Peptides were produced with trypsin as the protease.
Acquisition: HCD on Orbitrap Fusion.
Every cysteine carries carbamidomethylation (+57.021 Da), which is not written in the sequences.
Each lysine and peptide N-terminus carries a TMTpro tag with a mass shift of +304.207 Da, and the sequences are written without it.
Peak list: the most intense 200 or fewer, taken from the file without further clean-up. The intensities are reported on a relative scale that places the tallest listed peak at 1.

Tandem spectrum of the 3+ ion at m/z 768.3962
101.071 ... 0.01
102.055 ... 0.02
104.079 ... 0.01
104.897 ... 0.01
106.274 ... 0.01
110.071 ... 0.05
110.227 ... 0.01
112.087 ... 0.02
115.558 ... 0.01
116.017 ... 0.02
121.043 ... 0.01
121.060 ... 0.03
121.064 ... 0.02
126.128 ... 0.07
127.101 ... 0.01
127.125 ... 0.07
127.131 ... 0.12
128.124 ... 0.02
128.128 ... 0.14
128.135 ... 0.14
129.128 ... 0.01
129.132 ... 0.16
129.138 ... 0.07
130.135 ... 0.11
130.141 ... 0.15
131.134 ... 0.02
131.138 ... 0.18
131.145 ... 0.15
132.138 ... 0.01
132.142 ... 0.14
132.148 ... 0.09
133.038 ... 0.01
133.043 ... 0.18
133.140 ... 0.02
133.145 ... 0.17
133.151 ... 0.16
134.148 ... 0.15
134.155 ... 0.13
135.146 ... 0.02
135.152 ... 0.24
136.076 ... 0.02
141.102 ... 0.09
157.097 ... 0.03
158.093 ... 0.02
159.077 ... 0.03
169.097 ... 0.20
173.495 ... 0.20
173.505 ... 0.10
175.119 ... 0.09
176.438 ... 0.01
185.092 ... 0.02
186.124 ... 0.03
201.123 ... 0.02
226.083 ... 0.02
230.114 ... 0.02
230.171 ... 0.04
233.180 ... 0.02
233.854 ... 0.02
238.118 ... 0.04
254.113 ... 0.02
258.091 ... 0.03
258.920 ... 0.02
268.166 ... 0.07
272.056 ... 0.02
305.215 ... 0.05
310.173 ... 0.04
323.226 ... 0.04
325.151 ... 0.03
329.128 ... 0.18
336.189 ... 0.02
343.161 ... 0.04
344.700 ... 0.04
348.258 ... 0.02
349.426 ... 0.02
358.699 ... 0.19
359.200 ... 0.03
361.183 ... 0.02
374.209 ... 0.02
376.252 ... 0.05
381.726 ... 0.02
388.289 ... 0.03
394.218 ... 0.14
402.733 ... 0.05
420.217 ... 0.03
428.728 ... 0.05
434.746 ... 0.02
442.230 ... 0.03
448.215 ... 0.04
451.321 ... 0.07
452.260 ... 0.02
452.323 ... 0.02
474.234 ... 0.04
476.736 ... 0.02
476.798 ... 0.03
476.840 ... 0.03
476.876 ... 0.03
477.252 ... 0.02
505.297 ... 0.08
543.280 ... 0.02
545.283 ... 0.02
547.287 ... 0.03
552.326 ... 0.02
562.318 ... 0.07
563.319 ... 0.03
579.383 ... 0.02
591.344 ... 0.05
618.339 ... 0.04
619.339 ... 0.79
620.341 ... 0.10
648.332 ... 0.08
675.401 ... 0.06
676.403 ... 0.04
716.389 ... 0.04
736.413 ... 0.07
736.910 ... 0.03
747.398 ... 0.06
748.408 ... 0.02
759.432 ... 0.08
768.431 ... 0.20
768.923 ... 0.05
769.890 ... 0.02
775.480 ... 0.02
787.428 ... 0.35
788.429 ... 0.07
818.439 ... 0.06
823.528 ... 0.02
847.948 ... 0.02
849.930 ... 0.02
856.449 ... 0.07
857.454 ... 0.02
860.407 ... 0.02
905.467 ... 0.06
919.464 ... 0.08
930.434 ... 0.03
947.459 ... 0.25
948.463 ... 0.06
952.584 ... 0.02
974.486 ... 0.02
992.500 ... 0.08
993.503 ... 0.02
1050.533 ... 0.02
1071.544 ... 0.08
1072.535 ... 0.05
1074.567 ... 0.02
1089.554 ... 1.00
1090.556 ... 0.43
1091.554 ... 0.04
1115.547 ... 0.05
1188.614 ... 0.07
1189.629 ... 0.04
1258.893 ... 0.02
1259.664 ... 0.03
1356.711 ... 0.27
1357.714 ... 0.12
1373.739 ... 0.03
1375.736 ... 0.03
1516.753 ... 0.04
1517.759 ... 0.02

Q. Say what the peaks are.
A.
ion	m/z
y1+ +R	175.119
y3+ +GE	361.183
y4+ +S	448.215
y5+ +V	547.287
y6+ +T	648.332
y7+ +V	747.398
y7++	374.209
y8+ +A	818.439
y9+ +S	905.467
y10+ +S	992.500
y11+ +P	1089.554
y11++	545.283
y12+ +V	1188.614
y13+ +A	1259.664
y14+ +P	1356.711
y15+ +C	1516.753
b1+ +A	376.252
b2+ +E	505.297
b3+ +N	619.339
b4+ +P	716.389
b5+ +A	787.428
b6+ +C	947.459
b8+ +PA	1115.547
y1-NH3+	158.093
y10-H2O+	974.486
y11-H2O+	1071.544
b6-NH3+	930.434
a1+	348.258
a3+	591.344
a5+	759.432
a6+	919.464
internal-PA-CO	141.102
internal-PS-CO	157.097
internal-SA	159.077
internal-PA	169.097
internal-PS	185.092
internal-VT	201.123
internal-CP	258.091
internal-PAV	268.166
internal-PAC	329.128
internal-PSSA	343.161
internal-PSSAV	442.230
internal-PSSAVT	543.280
immonium E	102.055
immonium R-NH3	112.087
immonium C(cam)	133.043
intact tag	305.215
reporter ion	126.128
reporter ion	127.125
reporter ion	127.131
reporter ion	128.124
reporter ion	128.128
reporter ion	128.135
reporter ion	129.128
reporter ion	129.132
reporter ion	129.138
reporter ion	130.135
reporter ion	130.141
reporter ion	131.134
reporter ion	131.138
reporter ion	131.145
reporter ion	132.138
reporter ion	132.142
reporter ion	132.148
reporter ion	133.140
reporter ion	133.145
reporter ion	133.151
reporter ion	134.148
reporter ion	134.155
reporter ion	135.146
reporter ion	135.152
b3+ iso1	620.341
y7+ iso1	748.408
b5+ iso1	788.429
b6+ iso1	948.463
y10+ iso1	993.503
y11+ iso1	1090.556
y11+ iso2	1091.554
y14+ iso1	1357.714
y15+ iso1	1517.759

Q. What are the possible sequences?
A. AENPACPAVPSSAVTVSGER
Probability: 99%